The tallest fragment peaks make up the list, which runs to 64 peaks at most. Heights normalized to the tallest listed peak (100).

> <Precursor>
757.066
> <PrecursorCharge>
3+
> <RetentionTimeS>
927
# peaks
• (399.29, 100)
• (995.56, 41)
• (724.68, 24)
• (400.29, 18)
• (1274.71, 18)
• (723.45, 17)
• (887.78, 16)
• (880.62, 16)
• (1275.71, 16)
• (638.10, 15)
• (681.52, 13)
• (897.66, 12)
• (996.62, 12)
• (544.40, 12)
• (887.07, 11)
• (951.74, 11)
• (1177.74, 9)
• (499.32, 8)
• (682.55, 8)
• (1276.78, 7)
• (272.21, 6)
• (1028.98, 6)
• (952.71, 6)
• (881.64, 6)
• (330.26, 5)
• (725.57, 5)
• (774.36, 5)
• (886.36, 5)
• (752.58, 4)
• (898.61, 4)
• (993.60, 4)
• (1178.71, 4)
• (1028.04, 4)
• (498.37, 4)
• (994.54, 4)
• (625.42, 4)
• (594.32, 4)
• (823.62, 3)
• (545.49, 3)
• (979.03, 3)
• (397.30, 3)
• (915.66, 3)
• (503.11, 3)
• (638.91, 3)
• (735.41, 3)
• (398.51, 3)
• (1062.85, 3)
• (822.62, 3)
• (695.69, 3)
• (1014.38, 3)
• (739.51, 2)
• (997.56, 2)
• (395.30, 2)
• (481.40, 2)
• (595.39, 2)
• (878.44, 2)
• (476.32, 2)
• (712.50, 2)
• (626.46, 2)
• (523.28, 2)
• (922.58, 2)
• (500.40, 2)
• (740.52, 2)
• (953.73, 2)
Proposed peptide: (+144.10)-ANS(+79.97)PEK(+144.10)PPEAGAAHK(+144.10)PR (very high)
Mods: an iTRAQ 4-plex tag on the N-terminus, phosphorylation on S3, an iTRAQ 4-plex tag on K6 and an iTRAQ 4-plex tag on K15 | Share of listed intensity explained: 76% | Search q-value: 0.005 | Protein match: Leucine-rich repeat and WD repeat-containing protein 1 (LRWD1, Q9UFC0) | Residues whose order the peaks leave open: A1-N2, P8-E9, P16-R17
Labelled peaks:
272.21  y2
330.26  b2
399.29  b3-H3PO4
400.29  b3-H3PO4 isotope
476.32  y8++
544.40  y3
545.49  y3 isotope
594.32  b4
625.42  b5-H3PO4
638.10  y11++
681.52  y4
682.55  y4 isotope
723.45  b5
724.68  parent-H3PO4+++
752.58  y5
823.62  y6
880.62  y7
881.64  y7 isotope
887.07  y14++
897.66  b6-H3PO4
898.61  b6-H3PO4 isotope
951.74  y8
952.71  y8 isotope
995.56  b6
996.62  b6 isotope
1177.74  y10
1178.71  y10 isotope
1274.71  y11
1275.71  y11 isotope

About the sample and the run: Sample: Homo sapiens. Sample details: strain: HCT116; material: cells; extract: IMAC phosphopeptide enrichment; itraq mix: metastatic clone (116, 117) and non-metastatic parent clone (114, 115). The protease here was trypsin. The peptides were measured on LTQ Orbitrap Velos. The fragment scans are low resolution (about ±0.5 m/z).